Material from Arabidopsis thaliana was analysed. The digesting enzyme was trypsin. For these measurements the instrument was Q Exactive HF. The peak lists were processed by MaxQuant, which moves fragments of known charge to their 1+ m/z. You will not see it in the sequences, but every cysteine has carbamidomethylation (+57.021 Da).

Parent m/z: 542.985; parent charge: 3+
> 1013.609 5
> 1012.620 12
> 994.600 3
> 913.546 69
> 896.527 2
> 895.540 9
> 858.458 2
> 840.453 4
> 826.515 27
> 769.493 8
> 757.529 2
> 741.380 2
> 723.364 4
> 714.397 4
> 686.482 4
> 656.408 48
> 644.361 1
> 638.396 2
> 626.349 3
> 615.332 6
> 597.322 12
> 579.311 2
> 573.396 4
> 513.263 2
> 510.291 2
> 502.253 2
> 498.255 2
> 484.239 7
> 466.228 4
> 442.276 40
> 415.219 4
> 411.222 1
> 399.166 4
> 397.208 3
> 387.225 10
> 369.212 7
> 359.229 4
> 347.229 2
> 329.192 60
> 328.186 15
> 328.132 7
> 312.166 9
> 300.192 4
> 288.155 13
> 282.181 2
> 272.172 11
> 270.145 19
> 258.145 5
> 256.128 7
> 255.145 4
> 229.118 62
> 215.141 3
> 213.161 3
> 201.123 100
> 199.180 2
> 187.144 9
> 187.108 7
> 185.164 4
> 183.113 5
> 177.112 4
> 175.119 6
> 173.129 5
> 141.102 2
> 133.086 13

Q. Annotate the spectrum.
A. a2 (201.123), y9 (913.546), b2 (229.118), y3 (329.192), y6 (656.408), y4 (442.276), y8 (826.515), internal-SSL-H2O (270.145), b3 (328.186), internal-SSL (288.155), y10 (1012.620), b6-H2O (597.322), y2 (272.172), a4 (387.225), internal-LT-CO (187.144), y9-H2O (895.540), y3-NH3 (312.166), y7 (769.493), internal-TIGP (369.212), internal-VS (187.108), b5-H2O (484.239), b6 (615.332), y1 (175.119), internal-SGL (258.145), y2-NH3 (255.145), internal-LV-CO (185.164), b7 (714.397), b4 (415.219), b9-H2O (840.453), a3 (300.192), internal-LT (215.141), internal-LV (213.161), b4-H2O (397.208), y10-H2O (994.600), y9-NH3 (896.527), b9 (858.458), b5 (502.253), y6-H2O (638.396)

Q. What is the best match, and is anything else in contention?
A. DLVSSLVSGLLTIGPR
Confidence in the match: very high, 99%
Next best: none in contention

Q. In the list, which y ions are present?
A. y1, y2, y3, y4, y6, y7, y8, y9 and y10.

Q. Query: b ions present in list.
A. b2, b3, b4, b5, b6, b7 and b9.

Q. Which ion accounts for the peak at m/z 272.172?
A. The identity of the m/z 272.172 peak is y2: the last 2 residues (PR), charge 1+.

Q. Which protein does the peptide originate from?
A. ATP-citrate synthase beta chain protein 1 (ACLB-1, Q9C522), residues 432 to 447 (shared; other genes: 4).